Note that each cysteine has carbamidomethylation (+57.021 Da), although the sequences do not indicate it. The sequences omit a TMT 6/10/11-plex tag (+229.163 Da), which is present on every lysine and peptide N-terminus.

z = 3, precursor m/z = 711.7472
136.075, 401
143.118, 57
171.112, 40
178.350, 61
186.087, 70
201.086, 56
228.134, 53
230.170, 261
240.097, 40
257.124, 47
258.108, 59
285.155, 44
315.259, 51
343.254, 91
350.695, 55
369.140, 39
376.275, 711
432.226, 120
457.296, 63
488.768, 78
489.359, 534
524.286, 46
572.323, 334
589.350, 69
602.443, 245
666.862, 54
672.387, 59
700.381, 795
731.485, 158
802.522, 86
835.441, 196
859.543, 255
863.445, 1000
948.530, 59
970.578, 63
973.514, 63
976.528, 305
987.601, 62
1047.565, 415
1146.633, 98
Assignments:
136.075 imm Y
143.118 int AV-CO
171.112 int AV
186.087 int QG
201.086 int AE
228.134 int VQ
230.170 cleaved tag
240.097 int GAE-H2O
257.124 int QGA
258.108 int GAE
285.155 int VQG
315.259 a1
343.254 b1
376.275 y1
457.296 b2
489.359 y2
572.323 b3
602.443 y3
672.387 a4
700.381 b4
731.485 y4
802.522 y5
859.543 y6
863.445 b5
948.530 a6
970.578 y7-NH3
976.528 b6
987.601 y7
1047.565 b7
1146.633 b8
Proposed peptide: INDQYIAVQGAELIK
Probability correct: 99%
Could also be: none
Modified residues: only the fixed ones
Formula: C91[13C]8H163N21[15N]2O28
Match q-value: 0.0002
From protein: Transmembrane protein 168 (TMEM168, Q9H0V1)
Observed mass: 2132.220 Da
Order not fixed by the main ion series: none

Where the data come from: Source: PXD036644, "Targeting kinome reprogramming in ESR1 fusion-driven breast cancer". Species in the dataset: Homo sapiens and Mus musculus. Cryo-pulverized tumors lysed in 8M urea, LysC/trypsin digested, TMT11 labelled, high-pH RP fractionated (96 to 25 fractions); Fe-NTA phosphopeptide enrichment; Easy-nLC 1200 with Orbitrap Fusion Lumos, HCD. The sample: material: patient-derived xenograft tumor; clinical group: ER-positive breast cancer; fraction: 04. Digestion enzyme: trypsin. The fragments were produced by HCD.